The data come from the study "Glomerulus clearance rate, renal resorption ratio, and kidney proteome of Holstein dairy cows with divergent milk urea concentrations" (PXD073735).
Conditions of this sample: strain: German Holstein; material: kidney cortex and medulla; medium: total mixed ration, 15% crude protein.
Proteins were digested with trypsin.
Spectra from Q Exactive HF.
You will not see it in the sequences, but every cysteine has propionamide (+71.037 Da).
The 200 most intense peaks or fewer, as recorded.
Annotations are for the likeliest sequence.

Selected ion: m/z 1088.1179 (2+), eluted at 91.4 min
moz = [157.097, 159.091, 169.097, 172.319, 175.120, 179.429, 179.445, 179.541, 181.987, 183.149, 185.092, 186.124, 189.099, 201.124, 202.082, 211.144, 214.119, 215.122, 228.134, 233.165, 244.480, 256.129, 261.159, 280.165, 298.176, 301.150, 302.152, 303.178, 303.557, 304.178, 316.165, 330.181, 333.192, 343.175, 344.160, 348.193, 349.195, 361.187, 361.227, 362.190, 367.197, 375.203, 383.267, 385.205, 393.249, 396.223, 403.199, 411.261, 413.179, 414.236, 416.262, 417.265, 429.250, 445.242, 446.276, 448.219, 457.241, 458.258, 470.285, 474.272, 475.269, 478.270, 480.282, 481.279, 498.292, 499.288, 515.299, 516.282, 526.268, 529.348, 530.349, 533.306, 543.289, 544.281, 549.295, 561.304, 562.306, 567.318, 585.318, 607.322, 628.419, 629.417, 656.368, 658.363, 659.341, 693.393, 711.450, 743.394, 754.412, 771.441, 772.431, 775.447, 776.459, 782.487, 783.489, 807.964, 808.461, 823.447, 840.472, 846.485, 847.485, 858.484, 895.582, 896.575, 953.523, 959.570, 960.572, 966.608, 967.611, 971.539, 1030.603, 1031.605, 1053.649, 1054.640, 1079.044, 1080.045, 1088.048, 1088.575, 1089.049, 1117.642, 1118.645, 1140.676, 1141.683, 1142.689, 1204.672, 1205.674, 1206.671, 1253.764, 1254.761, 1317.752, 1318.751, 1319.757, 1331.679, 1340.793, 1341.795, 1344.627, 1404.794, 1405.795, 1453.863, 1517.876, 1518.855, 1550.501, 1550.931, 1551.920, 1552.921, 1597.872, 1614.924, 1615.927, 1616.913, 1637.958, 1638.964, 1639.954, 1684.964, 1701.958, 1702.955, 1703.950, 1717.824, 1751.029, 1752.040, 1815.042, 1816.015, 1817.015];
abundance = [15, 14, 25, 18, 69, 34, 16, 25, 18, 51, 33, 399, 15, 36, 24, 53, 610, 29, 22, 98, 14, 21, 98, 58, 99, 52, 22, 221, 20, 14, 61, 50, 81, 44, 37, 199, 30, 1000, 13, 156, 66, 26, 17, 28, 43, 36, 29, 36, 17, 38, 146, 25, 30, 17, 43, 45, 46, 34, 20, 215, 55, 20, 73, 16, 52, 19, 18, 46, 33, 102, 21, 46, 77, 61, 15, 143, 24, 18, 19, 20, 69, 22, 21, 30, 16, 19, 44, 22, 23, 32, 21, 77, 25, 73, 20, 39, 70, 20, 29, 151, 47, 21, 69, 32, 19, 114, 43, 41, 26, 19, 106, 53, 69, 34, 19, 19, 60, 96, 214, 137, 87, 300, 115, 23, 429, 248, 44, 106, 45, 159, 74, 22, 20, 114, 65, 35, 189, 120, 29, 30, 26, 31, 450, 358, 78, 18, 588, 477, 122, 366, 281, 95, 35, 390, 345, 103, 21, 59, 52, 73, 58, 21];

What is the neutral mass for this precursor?
A neutral mass of 2174.221 Da follows from (m/z − 1.00728) × 2.

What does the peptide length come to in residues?
21 amino acid residues.

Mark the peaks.
157.097	internal SP-CO
175.120	y1
183.149	internal PL-CO
185.092	internal SP
186.124	a2
201.124	internal IS
211.144	internal PL
214.119	b2
215.122	b2 13C
233.165	internal FI-CO
261.159	internal FI
280.165	internal ISP-H2O
298.176	internal ISP
303.178	y3
330.181	internal FIS-H2O
333.192	a3
343.175	b3-H2O
344.160	b3-NH3
348.193	internal FIS
349.195	internal FIS 13C
361.187	b3
362.190	b3 13C
383.267	internal VLLG
403.199	internal ALAM[Oxidation]
411.261	internal ISPL
416.262	y4
417.265	y4 13C
445.242	internal FISP
446.276	a4
457.241	b4-NH3
474.272	b4
498.292	internal PLSIS
529.348	y5
530.349	y5 13C
533.306	a5
543.289	b5-H2O
544.281	b5-NH3
561.304	b5
562.306	b5 13C
628.419	y6
629.417	y6 13C
658.363	b6
711.450	y7-CH4SO
754.412	b7-NH3
771.441	b7
775.447	y7
782.487	y8-CH4SO
783.489	y8-CH4SO 13C
807.964	y16++
808.461	y16++ 13C
840.472	b8-H2O
846.485	y8
847.485	y8 13C
959.570	y9
960.572	y9 13C
966.608	y10-CH4SO
967.611	y10-CH4SO 13C
1030.603	y10
1031.605	y10 13C
1053.649	y11-CH4SO
1117.642	y11
1118.645	y11 13C
1140.676	y12-CH4SO
1141.683	y12-CH4SO 13C
1142.689	y12-CH4SO 13C2
1204.672	y12
1205.674	y12 13C
1206.671	y12 13C2
1253.764	y13-CH4SO
1254.761	y13-CH4SO 13C
1317.752	y13
1318.751	y13 13C
1319.757	y13 13C2
1340.793	y14-CH4SO
1341.795	y14-CH4SO 13C
1404.794	y14
1405.795	y14 13C
1517.876	y15
1550.931	y16-CH4SO
1614.924	y16
1615.927	y16 13C
1637.958	y17-CH4SO
1638.964	y17-CH4SO 13C
1639.954	y17-CH4SO 13C2
1701.958	y17
1702.955	y17 13C
1703.950	y17 13C2
1815.042	y18

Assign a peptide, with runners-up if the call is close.
NVFISPLSISSALAM[Oxidation]VLLGAR (confidence 99%)

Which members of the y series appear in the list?
y1, y3, y4, y5, y6, y7, y8, y9, y10, y11, y12, y13, y14, y15, y16, y17 and y18.

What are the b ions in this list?
b2, b3, b4, b5, b6 and b7.

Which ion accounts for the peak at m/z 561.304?
Peak at m/z 561.304, assigned b5: the first 5 residues (NVFIS), charge 1+.

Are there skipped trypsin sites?
Zero missed sites.